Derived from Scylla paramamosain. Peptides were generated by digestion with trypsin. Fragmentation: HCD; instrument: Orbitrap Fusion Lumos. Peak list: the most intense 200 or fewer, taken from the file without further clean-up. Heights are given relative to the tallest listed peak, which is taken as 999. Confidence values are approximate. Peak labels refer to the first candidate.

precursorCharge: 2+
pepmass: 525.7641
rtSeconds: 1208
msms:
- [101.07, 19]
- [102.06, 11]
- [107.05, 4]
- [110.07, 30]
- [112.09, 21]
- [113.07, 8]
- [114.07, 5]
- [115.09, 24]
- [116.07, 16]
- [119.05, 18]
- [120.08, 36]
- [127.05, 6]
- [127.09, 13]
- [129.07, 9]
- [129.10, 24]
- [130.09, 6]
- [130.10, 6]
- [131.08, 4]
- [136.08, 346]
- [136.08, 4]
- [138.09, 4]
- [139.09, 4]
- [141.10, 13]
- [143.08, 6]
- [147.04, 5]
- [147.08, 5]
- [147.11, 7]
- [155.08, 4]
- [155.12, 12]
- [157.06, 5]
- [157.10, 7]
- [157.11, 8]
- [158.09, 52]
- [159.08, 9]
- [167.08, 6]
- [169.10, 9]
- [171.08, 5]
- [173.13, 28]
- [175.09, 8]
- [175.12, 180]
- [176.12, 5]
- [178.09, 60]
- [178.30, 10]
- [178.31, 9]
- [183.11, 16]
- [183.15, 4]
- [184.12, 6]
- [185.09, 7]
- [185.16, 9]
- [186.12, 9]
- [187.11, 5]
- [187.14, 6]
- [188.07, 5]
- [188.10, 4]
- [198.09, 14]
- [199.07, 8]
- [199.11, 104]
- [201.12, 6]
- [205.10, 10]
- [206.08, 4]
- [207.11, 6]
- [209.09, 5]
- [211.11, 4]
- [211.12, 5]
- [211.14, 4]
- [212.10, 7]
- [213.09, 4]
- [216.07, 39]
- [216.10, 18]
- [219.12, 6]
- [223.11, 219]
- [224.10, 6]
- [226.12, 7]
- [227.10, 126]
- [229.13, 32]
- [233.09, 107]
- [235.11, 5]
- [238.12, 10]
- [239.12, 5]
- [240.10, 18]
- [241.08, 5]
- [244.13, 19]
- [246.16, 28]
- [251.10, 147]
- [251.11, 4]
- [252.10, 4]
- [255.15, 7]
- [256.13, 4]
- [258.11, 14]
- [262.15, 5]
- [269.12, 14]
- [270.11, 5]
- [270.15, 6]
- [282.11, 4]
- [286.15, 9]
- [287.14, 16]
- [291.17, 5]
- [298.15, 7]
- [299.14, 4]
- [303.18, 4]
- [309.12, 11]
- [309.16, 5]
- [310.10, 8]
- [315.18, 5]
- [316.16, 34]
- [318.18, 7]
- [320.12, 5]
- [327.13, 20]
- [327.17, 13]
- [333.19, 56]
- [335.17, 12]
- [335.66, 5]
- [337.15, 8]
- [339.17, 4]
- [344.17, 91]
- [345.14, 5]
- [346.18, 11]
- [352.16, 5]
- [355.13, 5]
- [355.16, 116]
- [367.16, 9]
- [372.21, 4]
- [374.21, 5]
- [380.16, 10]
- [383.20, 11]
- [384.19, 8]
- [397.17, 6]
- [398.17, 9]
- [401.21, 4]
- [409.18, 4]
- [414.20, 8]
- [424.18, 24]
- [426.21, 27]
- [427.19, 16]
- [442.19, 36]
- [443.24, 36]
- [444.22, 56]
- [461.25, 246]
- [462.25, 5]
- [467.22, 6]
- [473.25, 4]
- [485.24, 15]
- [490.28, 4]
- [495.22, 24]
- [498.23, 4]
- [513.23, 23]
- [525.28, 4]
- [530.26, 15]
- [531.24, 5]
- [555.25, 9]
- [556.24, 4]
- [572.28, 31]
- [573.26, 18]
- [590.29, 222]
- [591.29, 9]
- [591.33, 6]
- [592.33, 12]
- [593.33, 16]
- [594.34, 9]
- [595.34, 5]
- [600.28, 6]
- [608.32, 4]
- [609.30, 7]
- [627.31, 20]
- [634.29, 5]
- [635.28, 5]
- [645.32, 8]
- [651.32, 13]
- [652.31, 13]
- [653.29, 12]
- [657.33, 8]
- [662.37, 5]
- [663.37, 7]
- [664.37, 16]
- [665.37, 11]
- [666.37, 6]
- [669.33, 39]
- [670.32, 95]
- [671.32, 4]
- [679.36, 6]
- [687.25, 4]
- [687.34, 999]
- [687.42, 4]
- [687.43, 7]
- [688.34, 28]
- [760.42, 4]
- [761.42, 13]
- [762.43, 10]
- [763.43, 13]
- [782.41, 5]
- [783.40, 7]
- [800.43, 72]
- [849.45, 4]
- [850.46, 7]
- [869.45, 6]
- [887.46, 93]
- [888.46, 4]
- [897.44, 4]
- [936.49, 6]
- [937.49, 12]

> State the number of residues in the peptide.
9 residues.

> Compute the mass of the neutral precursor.
Mass (neutral) 1049.514 Da, computed as (m/z − 1.00728) × 2.

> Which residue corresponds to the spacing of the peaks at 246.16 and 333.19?
The step is 87.03; serine (S) has residue mass 87.03 and matches it.

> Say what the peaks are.
Imm-Q 101.07
Imm-E 102.06
Imm-R-NH3 112.09
int(SA-CO) 131.08
Imm-Y 136.08
y1-H2O 157.11
y1-NH3 158.09
int(SA) 159.08
int(SI-CO) 173.13
y1 175.12
y1 iso1 176.12
int(SI-H2O) 183.11
int(IP-CO) 183.15
int(QS-CO) 188.10
int(QS-H2O) 198.09
int(PE-CO) 199.11
int(SI) 201.12
int(PE-H2O) 209.09
int(IP) 211.14
int(QS) 216.10
a2 223.11
int(PE) 227.10
y2-NH3 229.13
b2-H2O 233.09
int(EQ-H2O) 240.10
y2 246.16
b2 251.10
int(EQ) 258.11
y5-NH3²⁺ 287.14
y3-H2O 315.18
y3-NH3 316.16
int(EQS-H2O) 327.13
y3 333.19
y6-H2O²⁺ 335.17
y6-NH3²⁺ 335.66
int(PEQ-H2O) 337.15
y6²⁺ 344.17
int(EQS) 345.14
b3-H2O 346.18
int(PEQ) 355.16
int(PEQS) 442.19
y4-H2O 443.24
y4-NH3 444.22
int(PEQSA) 513.23
y5-NH3 573.26
y6-H2O 669.33
y6-NH3 670.32
y6-NH3 iso1 671.32
y6 687.34
y6 iso1 688.34
y7-H2O 782.41
y7-NH3 783.40
y7 800.43
y8-H2O 869.45
y8 887.46
y8 iso1 888.46

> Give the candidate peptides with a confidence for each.
YSIPEQSAR
Assignment confidence: very high, 99%

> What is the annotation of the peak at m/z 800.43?
m/z 800.43 represents y7, namely the last 7 residues (IPEQSAR), charge 1+.

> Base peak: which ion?
m/z 687.34 is assigned as y6, that is, the last 6 residues (PEQSAR), charge 1+.

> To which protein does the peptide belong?
Uncharacterized protein (O3P69_014359, A0AAW0TDI3), residues 64 to 72.